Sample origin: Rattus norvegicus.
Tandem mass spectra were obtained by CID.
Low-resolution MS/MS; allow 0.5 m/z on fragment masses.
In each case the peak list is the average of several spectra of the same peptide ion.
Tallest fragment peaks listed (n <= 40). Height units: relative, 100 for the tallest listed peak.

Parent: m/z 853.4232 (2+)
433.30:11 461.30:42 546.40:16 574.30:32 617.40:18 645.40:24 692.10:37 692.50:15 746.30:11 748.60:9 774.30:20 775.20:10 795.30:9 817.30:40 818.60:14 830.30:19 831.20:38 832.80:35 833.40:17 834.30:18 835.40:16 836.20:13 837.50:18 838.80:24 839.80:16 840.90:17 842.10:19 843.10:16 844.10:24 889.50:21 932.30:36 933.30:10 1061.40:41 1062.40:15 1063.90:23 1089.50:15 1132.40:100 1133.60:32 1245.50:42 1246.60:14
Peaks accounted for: y(6) at 746.30 | y(7) at 817.30 | y(8) at 932.30 | y(9) at 1061.40 | y(10) at 1132.40 | y(11) at 1245.50 | y(12) 2+ at 692.10 | y(13) 2+ at 748.60 | b(4) at 461.30 | b(5) at 574.30 | b(6) at 645.40 | b(7) at 774.30 | b(8) at 889.50 | b(10) at 1089.50 | a(4) at 433.30 | y(4) or a(5) at 546.40 | y(5) or a(6) at 617.40 | b(7) 13C at 775.20 | y(8) 13C at 933.30 | y(9) 13C at 1062.40 | y(10) 13C at 1133.60 | y(11) 13C at 1246.60
Assignment: E(pyro)VIHLAEDAEAELER
Posterior probability: 0.99
Molecular formula: C73H116N20O27
Theoretical neutral mass: 1704.8319 Da
Share of listed intensity explained: 63%
Source protein: Alpha-1,3-mannosyl-glycoprotein 2-beta-N-acetylglucosaminyltransferase (Mgat1, Q09325)
Position in protein: 53-67
Order not fixed by the main ion series: E1-V2, A11-R15